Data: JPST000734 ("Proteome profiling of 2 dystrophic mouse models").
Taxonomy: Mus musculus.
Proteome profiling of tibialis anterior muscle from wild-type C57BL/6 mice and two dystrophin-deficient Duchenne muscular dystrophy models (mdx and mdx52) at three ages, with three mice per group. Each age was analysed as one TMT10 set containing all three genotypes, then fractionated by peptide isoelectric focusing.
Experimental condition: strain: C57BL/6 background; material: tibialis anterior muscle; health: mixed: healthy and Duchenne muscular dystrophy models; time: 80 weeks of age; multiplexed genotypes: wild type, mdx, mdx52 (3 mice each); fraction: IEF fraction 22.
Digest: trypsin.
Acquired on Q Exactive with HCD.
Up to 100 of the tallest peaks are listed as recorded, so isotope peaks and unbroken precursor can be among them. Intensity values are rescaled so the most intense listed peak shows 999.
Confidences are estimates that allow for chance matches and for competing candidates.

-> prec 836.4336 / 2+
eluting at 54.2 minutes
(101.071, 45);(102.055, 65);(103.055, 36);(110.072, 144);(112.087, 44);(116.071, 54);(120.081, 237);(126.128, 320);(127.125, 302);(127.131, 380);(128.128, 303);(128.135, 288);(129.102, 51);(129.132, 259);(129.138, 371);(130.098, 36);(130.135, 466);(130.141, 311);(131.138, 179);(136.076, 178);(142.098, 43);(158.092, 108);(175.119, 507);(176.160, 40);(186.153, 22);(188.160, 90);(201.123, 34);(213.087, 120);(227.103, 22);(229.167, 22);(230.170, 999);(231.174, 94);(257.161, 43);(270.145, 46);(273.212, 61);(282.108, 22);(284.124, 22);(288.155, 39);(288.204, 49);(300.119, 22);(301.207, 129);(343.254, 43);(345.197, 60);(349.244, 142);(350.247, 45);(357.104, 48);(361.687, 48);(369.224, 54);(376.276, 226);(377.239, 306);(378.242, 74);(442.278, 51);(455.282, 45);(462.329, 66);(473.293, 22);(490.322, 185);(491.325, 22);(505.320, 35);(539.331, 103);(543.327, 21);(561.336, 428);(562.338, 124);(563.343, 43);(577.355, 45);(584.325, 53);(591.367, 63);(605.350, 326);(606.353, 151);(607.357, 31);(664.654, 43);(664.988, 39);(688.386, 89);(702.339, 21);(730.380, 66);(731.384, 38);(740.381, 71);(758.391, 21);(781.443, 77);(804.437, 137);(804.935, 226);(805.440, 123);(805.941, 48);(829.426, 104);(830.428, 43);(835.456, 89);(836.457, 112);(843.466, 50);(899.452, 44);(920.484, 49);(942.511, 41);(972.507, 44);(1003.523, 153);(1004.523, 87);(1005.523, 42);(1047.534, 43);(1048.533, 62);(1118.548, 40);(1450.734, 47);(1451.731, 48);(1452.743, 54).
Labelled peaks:
112.087	imm(R-17)
120.081	imm(F)
126.128	reporter
127.125	reporter
127.131	reporter
128.128	reporter
128.135	reporter
129.132	reporter
129.138	reporter
130.135	reporter
130.141	reporter
131.138	reporter
158.092	y1-17
175.119	y1
230.170	intact tag
231.174	intact tag isotope
257.161	y2-17
270.145	internal SSL-18
282.108	internal PDS-18
288.155	internal SSL
300.119	internal PDS
349.244	a1
350.247	a1 isotope
377.239	b1
378.242	b1 isotope
462.329	a2
490.322	b2
491.325	b2 isotope
543.327	y5-18
561.336	y5
562.338	y5 isotope
563.343	y5 2nd isotope
577.355	a3
605.350	b3
606.353	b3 isotope
607.357	b3 2nd isotope
688.386	b4-64
804.437	parent-64(2+)
804.935	parent-64(2+) isotope
805.440	parent-64(2+) 2nd isotope
805.941	parent-64(2+) 3rd isotope
835.456	b5-64
899.452	b5
920.484	y8
1003.523	y9-64
1004.523	y9-64 isotope
1005.523	y9-64 2nd isotope
1047.534	b7-64
1118.548	y10-64
Proposed sequence: (+229.16)-FIDM(+15.99)FPDSSLVR [high, 99%]
Mods: a TMT 6/10/11-plex tag on the N-terminus and oxidation on M4
Elemental formula: C73[13C]4H119N16[15N]O22S
Monoisotopic mass: 1670.8541 Da
Mass error: -0.9 ppm
Explained intensity: 73%
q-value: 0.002
From protein: ATP-dependent RNA helicase SUPV3L1, mitochondrial (Supv3l1, Q80YD1)
Taxon: Mus musculus
Neutral mass: 1670.853 Da
Residues whose order the peaks leave open: P6-D7, S8-V11